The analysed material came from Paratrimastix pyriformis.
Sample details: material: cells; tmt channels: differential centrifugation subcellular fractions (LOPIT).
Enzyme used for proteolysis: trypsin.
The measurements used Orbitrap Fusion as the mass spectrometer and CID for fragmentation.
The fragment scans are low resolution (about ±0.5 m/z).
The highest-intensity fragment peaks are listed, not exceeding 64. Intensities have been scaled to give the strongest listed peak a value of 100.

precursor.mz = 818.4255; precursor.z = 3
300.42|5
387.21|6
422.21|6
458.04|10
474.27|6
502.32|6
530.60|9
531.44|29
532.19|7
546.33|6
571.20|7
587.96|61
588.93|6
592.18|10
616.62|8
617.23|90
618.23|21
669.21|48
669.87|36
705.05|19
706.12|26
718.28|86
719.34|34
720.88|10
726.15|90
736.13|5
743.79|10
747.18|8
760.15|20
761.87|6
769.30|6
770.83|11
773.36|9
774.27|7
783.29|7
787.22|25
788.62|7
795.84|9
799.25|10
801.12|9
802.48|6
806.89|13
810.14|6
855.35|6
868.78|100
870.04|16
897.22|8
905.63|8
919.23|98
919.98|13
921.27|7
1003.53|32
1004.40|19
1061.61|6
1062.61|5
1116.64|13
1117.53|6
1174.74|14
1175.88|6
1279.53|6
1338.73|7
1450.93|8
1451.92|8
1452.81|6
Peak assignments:
y5 617.23
y6 +T 718.28
y8 +WV 1003.53
y9 +I 1116.64
y10 +Y 1279.53
y12^2 +M[+15.9949]L 770.83
b3 +[+229.1629]-DIL 571.20
b8 1061.61
b8^2 531.44
b9 +L 1174.74
b9^2 587.96
b10^2 +Y 669.21
b11 +I 1450.93
b11^2 726.15
b13^2 +WV 868.78
b14^2 +T 919.23
y7-H2O 799.25
b12-H2O^2 810.14
b2 or b7^2 458.04
y5 M+1 618.23
y6 M+1 719.34
y8 M+1 1004.40
y9 M+1 1117.53
b9 M+1 1175.88
b11 M+1 1451.92
Match: [+229.1629]-DILSNAAM[+15.9949]LYIWVTPEESR
Est. probability: 0.99
Mods: a TMT 6/10/11-plex tag on the N-terminus and oxidation on M8 | Calculated monoisotopic mass: 2452.2511 Da | Intensity explained: 68% | Backbone bonds with an ion: 8 of 18 | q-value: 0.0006 | Protein: Uncharacterized protein (PAPYR_6440, A0ABQ8UF94) | Position in protein: 203-221